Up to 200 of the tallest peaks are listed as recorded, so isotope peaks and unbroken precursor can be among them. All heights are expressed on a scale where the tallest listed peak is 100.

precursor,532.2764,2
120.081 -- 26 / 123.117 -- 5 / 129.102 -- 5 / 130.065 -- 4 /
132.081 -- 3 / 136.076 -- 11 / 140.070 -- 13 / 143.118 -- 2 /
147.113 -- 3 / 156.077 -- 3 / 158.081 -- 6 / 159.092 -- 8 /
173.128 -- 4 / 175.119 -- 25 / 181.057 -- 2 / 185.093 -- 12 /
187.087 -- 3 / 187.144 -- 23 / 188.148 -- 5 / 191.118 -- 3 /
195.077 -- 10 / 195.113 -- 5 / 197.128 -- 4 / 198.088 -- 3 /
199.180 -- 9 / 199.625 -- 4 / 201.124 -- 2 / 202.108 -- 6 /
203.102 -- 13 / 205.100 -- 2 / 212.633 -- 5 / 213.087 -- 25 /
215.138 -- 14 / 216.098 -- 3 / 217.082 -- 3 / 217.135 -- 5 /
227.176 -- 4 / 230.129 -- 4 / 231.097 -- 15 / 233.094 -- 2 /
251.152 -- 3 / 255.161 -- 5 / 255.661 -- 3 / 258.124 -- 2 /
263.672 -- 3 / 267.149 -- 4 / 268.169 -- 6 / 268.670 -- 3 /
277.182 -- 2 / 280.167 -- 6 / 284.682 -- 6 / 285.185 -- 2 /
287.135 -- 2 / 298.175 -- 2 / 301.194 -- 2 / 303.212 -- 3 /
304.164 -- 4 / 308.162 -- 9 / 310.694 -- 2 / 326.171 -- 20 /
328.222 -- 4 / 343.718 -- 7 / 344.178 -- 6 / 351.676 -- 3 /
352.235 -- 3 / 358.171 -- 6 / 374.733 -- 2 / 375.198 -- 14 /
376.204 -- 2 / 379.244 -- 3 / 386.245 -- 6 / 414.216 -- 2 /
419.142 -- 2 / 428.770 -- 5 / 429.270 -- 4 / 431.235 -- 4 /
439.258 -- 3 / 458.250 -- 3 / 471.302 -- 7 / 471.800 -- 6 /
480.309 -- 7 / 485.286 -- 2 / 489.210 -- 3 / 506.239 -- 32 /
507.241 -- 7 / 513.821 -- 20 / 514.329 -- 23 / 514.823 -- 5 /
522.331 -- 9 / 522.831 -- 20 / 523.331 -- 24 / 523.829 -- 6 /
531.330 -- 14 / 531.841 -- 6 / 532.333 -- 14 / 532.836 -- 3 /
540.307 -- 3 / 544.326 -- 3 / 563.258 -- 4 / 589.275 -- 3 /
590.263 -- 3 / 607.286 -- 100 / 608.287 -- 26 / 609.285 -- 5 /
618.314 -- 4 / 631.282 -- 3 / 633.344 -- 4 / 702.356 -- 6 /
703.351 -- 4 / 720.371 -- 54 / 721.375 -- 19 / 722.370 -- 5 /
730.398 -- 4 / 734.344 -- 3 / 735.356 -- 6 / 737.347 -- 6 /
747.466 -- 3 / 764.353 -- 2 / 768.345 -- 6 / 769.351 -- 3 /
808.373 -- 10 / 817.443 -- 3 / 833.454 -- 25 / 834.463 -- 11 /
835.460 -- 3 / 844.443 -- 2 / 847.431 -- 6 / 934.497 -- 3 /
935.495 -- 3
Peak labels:
y(1)	175.119
internal-TL-CO	187.144
internal-TL-CO iso1	188.148
internal-TL-H2O	197.128
internal-LL-CO	199.180
a(2)	203.102
internal-TM-CO	205.100
b(2)-H2O	213.087
internal-TL	215.138
internal-LL	227.176
b(2)	231.097
internal-TM	233.094
y(2)-NH3	287.135
y(2)	304.164
b(3)-H2O	326.171
internal-TLL	328.222
b(3)	344.178
y(3)-NH3	358.171
y(3)	375.198
y(3) iso1	376.204
internal-TLLT	429.270
b(4)-H2O	439.258
y(4)-NH3	489.210
y(4)	506.239
y(4) iso1	507.241
b(5)-H2O	540.307
y(5)-H2O	589.275
y(5)-NH3	590.263
y(5)	607.286
y(5) iso1	608.287
y(5) iso2	609.285
y(6)-H2O	702.356
y(6)	720.371
y(6) iso1	721.375
y(7)	833.454
y(7) iso1	834.463
y(7) iso2	835.460
y(8)	934.497
y(8) iso1	935.495
Top candidate: ETLLTMAER 99%
Calculated mass: 1062.5379 Da | Share of listed intensity explained: 50% | Bond coverage: 8 of 8 | Taxon: Escherichia coli | Order not fixed by the main ion series: none

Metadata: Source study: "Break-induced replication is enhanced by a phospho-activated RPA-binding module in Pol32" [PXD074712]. The study covers Escherichia coli and Saccharomyces cerevisiae. Conditions of this sample: material: recombinant Trx-Pol32 RBM (aa 248-264) fusion protein expressed in E. coli; treatment: in vitro kinase reaction with TAP-tagged Cdc7. Proteolysis was carried out with trypsin. For these measurements the instrument was Orbitrap Exploris 480 and fragmentation was done by HCD.